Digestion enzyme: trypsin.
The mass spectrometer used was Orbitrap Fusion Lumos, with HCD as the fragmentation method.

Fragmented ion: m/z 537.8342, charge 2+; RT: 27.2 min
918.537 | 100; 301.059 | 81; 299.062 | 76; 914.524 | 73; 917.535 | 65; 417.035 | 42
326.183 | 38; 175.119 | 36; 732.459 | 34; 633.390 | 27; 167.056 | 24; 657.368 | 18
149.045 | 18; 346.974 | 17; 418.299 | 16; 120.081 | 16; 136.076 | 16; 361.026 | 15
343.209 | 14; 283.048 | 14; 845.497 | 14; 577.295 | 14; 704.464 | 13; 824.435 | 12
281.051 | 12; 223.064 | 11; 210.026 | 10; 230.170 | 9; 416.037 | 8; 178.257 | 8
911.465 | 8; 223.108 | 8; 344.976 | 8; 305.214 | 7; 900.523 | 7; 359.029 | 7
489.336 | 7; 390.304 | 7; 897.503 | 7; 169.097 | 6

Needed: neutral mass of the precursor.
1073.654 Da = 2 × (m/z − 1.00728).

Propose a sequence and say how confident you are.
1. (+304.21)-LASGVPAR - almost certain, 99%

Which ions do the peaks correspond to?
y1 175.119; cleaved tag 305.214; y3-NH3 326.183; y3 343.209; a1 390.304; b1 418.299; b2 489.336; b4 633.390; y7 657.368; a5 704.464; b5 732.459

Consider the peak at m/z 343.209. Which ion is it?
m/z 343.209 is due to y3, that is, the last 3 residues (PAR), charge 1+.

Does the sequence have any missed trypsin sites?
No, none.

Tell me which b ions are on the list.
b1, b2, b4 and b5.

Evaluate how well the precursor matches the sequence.
The theoretical m/z is 537.8332, which gives an error of +1.9 ppm.